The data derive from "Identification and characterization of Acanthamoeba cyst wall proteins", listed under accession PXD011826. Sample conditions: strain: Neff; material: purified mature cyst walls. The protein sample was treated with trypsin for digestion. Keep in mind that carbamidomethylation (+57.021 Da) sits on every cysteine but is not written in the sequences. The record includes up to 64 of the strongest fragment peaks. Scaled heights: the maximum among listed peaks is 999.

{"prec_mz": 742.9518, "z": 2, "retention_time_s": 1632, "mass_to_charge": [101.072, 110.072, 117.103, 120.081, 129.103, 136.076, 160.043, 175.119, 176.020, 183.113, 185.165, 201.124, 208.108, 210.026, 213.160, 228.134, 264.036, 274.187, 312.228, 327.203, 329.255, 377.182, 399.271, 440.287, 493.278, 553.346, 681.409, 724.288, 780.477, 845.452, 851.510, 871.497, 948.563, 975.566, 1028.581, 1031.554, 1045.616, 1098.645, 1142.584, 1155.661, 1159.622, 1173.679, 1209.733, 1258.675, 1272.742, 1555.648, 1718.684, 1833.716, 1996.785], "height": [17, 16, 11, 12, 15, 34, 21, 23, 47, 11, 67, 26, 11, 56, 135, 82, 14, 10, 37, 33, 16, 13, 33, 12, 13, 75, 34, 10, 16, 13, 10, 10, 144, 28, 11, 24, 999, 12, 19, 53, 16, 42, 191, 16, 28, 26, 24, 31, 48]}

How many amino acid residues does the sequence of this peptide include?
It contains 14 residues.

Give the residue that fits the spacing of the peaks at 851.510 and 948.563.
Here the gap is 97.053, a match for proline (P) with its residue mass of 97.053.

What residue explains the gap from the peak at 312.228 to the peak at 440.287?
Gap 128.059: glutamine (Q), residue mass 128.059.

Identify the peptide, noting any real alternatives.
IVVQPPAVQPPALR (confidence 99%)

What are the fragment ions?
101.072 = imm. Q, 175.119 = y1, 185.165 = a2, 213.160 = b2, 228.134 = internal VQ, 312.228 = b3, 327.203 = internal VVQ, 440.287 = b4, 493.278 = internal PPAVQ, 553.346 = y5, 681.409 = y6, 780.477 = y7, 851.510 = y8, 948.563 = y9, 1028.581 = y10-NH3, 1045.616 = y10, 1173.679 = y11, 1272.742 = y12

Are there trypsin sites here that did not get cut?
No missed cleavages.

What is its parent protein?
Uncharacterized protein (ACA1_071420, L8HEB2), residues 55 to 68.